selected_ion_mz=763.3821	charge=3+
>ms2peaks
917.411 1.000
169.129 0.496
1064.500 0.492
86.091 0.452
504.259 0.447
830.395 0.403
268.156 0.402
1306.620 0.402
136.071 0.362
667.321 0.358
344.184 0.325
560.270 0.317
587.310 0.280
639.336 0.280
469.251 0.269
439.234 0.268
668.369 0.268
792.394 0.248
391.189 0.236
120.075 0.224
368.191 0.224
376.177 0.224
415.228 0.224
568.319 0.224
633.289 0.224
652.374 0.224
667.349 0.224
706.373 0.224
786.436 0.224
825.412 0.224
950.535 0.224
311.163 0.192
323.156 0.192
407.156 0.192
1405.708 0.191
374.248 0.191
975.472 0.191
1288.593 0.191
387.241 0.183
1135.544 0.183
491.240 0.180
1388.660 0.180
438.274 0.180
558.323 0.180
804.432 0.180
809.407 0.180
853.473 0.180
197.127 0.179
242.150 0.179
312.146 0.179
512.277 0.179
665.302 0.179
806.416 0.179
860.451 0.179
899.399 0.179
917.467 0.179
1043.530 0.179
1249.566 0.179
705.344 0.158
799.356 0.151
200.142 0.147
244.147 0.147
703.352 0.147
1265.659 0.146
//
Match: (pyro)-QFLPVAFPVGNAFSYYQSNR [90%]
Monoisotopic mass: 2287.1062 Da; Intensity explained: 33%; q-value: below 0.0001
Fragment ions: int. PVGNA = 439.234 | b4 = 469.251 | y4 = 504.259 | b5 = 568.319 | y5 = 667.321 | b7 = 786.436 | y14 2+ = 825.412 | y6 = 830.395 | y7-H2O = 899.399 | y7 = 917.411 | y8 = 1064.500 | y9 = 1135.544 | y10 = 1249.566 | y11-H2O = 1288.593 | y11 = 1306.620 | y12-NH3 = 1388.660

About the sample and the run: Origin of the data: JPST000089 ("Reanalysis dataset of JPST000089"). Derived from Homo sapiens. Experimental condition: strain: TIG-120; material: dermal fibroblast cells. The digest was prepared with trypsin. These spectra were measured on TripleTOF 5600.